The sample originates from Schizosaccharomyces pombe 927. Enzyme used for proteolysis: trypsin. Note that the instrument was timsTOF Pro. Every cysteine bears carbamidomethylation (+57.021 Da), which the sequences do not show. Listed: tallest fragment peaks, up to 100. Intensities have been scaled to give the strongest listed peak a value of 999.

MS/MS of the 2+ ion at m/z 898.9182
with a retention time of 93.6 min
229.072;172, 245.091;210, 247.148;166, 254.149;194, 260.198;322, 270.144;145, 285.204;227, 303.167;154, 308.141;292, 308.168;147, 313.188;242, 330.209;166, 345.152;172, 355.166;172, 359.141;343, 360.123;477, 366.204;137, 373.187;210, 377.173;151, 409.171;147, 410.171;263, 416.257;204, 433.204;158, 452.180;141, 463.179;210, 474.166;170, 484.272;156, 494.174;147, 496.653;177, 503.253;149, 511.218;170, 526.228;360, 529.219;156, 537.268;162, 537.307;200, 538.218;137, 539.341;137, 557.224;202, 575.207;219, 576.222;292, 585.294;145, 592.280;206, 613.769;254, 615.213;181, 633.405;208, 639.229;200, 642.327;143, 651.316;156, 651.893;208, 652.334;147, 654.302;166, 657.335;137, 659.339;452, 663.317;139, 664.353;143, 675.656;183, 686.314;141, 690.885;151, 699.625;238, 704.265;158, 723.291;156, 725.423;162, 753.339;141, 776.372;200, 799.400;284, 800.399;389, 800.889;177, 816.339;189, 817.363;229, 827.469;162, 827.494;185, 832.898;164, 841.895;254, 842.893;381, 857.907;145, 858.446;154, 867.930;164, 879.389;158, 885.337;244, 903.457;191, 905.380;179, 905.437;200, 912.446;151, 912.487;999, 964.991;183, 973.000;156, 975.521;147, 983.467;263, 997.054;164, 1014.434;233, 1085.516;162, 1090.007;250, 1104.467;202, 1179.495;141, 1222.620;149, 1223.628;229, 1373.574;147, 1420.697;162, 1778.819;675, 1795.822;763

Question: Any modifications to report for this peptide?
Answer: Yes. Modification list: oxidation on M4.

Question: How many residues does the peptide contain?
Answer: Its length is 15 residues.

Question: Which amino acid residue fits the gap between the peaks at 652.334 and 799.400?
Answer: A difference of 147.066 is observed; it matches phenylalanine (F), residue mass 147.068.

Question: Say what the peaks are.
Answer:
y_2+ 260.198
y_4+ 537.307
y_5+ 652.334
y_6+ 799.400
y_7+ 912.487
y_9+ 1222.620
y_13++ 841.895
b_4+ 359.141
b_5+ 474.166
b_6+ 575.207
b_8+ 885.337
y_11-H2O+ 1420.697
y_13-H2O++ 832.898
b_5-CH4SO+ 410.171
b_6-CH4SO+ 511.218
b_7-H2O+ 704.265

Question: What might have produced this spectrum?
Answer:
#1 GGPM[+15.9949]DTFYLFDNYIK 0.99

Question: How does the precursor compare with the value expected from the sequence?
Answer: A theoretical m/z of 898.9136 puts the error at +5.1 ppm.

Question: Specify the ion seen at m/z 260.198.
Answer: Assignment for m/z 260.198: y_2+, i.e. the last 2 residues (IK), charge 1+.